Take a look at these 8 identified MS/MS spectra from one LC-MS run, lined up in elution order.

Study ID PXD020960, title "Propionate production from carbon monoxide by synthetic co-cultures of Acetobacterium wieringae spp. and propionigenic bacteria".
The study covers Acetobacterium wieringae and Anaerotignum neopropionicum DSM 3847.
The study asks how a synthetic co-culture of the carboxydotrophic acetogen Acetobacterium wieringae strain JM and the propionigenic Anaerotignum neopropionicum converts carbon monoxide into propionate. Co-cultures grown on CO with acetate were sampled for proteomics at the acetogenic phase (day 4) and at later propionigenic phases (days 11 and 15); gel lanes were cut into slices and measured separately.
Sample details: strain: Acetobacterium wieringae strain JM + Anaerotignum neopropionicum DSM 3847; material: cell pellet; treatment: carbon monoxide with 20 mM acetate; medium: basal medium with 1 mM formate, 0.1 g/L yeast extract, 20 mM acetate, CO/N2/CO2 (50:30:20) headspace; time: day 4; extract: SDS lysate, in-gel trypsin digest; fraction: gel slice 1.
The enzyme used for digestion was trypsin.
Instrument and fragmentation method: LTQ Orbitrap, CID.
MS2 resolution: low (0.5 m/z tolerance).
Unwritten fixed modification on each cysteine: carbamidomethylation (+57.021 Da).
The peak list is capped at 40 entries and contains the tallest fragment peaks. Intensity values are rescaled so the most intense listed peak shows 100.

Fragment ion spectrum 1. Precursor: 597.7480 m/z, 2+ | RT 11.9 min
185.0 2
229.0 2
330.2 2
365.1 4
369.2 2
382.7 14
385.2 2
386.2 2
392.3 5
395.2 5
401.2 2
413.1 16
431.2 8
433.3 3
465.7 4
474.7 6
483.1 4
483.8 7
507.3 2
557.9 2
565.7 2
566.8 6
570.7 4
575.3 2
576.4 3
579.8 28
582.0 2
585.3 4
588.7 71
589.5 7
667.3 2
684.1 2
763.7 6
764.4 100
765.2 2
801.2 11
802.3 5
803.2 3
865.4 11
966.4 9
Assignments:
* 229.0 = b2
* 330.2 = b3
* 382.7 = y6++
* 392.3 = y3
* 413.1 = b4-H2O
* 431.2 = b4
* 433.3 = y7++
* 483.8 = y8++
* 507.3 = y4
* 588.7 = p-H2O++
* 667.3 = y5
* 764.4 = y6
* 765.2 = y6 iso1
* 865.4 = y7
* 966.4 = y8
Rank 1: LDTTPCDCGR
Certainty: high, 99%

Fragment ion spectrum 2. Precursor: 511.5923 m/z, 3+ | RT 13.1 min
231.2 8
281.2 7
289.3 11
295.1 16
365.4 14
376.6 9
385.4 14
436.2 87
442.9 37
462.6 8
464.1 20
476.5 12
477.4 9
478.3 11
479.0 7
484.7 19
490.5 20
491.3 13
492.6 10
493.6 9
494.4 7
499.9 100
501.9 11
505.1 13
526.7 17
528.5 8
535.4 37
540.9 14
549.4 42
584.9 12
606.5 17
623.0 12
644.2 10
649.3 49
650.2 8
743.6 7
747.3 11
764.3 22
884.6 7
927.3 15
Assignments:
* 289.3 = y2
* 365.4 = b3
* 385.4 = b6++
* 436.2 = y3
* 442.9 = b7++
* 464.1 = y7++
* 478.3 = b4
* 499.9 = b8++
* 528.5 = y8++
* 535.4 = y4
* 549.4 = b9++
* 584.9 = y9++
* 606.5 = b5
* 623.0 = b10++
* 649.3 = y5
* 650.2 = y5 iso1
* 764.3 = y6
* 884.6 = b7
* 927.3 = y7
Rank 1: KHVLQYDNVM(+15.99)NR
Certainty: high, 99%

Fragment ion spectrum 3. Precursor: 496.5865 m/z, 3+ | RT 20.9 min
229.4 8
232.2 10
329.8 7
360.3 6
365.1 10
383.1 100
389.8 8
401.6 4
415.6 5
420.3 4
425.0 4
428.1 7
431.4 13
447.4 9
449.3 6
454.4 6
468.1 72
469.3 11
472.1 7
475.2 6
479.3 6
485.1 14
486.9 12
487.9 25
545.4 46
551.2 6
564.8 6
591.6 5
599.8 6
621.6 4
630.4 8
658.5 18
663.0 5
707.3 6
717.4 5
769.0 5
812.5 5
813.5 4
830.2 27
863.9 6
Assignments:
* 229.4 = b2
* 232.2 = y2
* 329.8 = y6++
* 360.3 = y3
* 431.4 = y4
* 545.4 = y5
* 564.8 = b11++
* 630.4 = y12++
* 658.5 = y6
* 717.4 = b7
* 812.5 = b8-H2O
Rank 1: IDSATNDIINAQGR
Certainty: high, 99%

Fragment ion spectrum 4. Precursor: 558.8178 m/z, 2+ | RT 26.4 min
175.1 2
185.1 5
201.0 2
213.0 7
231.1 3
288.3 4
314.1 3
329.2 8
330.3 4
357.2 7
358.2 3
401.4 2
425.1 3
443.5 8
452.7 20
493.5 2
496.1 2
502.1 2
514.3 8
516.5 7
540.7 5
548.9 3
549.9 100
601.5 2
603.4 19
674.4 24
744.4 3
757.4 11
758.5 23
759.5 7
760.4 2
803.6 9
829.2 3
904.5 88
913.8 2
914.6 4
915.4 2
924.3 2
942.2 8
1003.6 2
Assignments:
* 175.1 = y1
* 185.1 = a2
* 213.0 = b2
* 288.3 = y2
* 314.1 = b3
* 401.4 = y3
* 443.5 = b4
* 452.7 = y8++
* 514.3 = b5
* 516.5 = y4
* 549.9 = p-H2O++
* 603.4 = y5
* 674.4 = y6
* 803.6 = y7
* 904.5 = y8
* 914.6 = a9
Rank 1: LVTEASDILR
Certainty: high, 99%

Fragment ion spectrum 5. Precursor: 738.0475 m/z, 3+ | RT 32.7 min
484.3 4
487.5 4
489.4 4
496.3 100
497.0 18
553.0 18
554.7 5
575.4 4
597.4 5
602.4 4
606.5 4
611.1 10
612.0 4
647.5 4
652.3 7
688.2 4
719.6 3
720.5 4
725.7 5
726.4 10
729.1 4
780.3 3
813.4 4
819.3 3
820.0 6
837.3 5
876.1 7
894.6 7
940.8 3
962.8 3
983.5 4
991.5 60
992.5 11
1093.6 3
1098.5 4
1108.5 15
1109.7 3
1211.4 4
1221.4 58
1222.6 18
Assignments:
* 496.3 = y9++
* 553.0 = y10++
* 554.7 = b10++
* 575.4 = b6
* 611.1 = b11++
* 652.3 = y5
* 780.3 = y6
* 837.3 = y7
* 876.1 = y15++
* 962.8 = b18++
* 991.5 = y9
* 992.5 = y9 iso1
* 1108.5 = b10
* 1109.7 = b10 iso1
* 1221.4 = b11
* 1222.6 = b11 iso1
Rank 1: SGSTEIYKLEIPGGQYSNLR
Certainty: high, 99%

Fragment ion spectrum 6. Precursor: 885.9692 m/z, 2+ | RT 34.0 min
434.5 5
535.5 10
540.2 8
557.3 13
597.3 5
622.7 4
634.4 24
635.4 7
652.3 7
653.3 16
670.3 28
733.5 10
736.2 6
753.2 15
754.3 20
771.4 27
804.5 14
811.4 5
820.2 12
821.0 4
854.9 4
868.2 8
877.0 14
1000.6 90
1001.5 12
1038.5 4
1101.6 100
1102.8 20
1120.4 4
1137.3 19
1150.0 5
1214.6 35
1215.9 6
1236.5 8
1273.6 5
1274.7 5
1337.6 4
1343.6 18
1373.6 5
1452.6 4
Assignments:
* 535.5 = y5
* 540.2 = b5-NH3
* 557.3 = b5
* 634.4 = y6
* 635.4 = y6 iso1
* 652.3 = b6-H2O
* 653.3 = b6-NH3
* 670.3 = b6
* 733.5 = y7
* 753.2 = b7-H2O
* 754.3 = b7-NH3
* 771.4 = b7
* 804.5 = y8
* 868.2 = b8
* 877.0 = p-H2O++
* 1000.6 = y10
* 1001.5 = y10 iso1
* 1038.5 = b10
* 1101.6 = y11
* 1102.8 = y11 iso1
* 1120.4 = b11-NH3
* 1214.6 = y12
* 1236.5 = b12
* 1337.6 = b13
* 1343.6 = y13
* 1452.6 = b14
Rank 1: AENLEITPVAVVTDSGR
Certainty: high, 99%

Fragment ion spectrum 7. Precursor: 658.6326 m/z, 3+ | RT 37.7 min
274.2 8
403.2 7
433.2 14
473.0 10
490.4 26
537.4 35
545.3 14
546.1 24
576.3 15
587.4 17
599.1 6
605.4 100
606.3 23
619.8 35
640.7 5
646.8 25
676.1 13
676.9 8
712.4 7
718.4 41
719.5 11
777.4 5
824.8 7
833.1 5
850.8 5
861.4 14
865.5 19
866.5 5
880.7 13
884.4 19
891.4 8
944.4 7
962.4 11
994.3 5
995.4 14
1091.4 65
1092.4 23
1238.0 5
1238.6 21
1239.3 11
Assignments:
* 274.2 = y2
* 403.2 = y3
* 433.2 = y7++
* 490.4 = y4
* 545.3 = y13+++
* 576.3 = a5
* 587.4 = y5-H2O
* 605.4 = y5
* 606.3 = y5 iso1
* 619.8 = b10-H2O++
* 718.4 = y6
* 719.5 = y6 iso1
* 777.4 = b13-H2O++
* 850.8 = b14++
* 861.4 = b7-H2O
* 865.5 = y7
* 866.5 = y7 iso1
* 891.4 = b15-H2O++
* 962.4 = b8-H2O
* 1238.6 = b10-H2O
Rank 1: EPDM(+15.99)DKFTEFLDSEVR
Certainty: fairly high, 90%

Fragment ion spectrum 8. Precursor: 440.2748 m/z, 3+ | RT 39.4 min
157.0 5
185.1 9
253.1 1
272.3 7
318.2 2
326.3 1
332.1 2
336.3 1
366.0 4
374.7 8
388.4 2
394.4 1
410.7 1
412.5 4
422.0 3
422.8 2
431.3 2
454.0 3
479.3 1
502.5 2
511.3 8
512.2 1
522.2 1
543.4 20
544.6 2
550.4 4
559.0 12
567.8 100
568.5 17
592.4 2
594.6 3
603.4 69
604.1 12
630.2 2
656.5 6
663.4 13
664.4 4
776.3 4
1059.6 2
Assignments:
* 185.1 = b2
* 272.3 = y5++
* 454.0 = y8++
* 511.3 = y9++
* 543.4 = y5
* 544.6 = y5 iso1
* 550.4 = b5
* 559.0 = y10-H2O++
* 567.8 = y10++
* 594.6 = y11-H2O++
* 603.4 = y11++
* 656.5 = y6
* 663.4 = b6
* 664.4 = b6 iso1
* 776.3 = b7
* 1059.6 = b10
Rank 1: IAIDHLLPSVLK
Certainty: high, 99%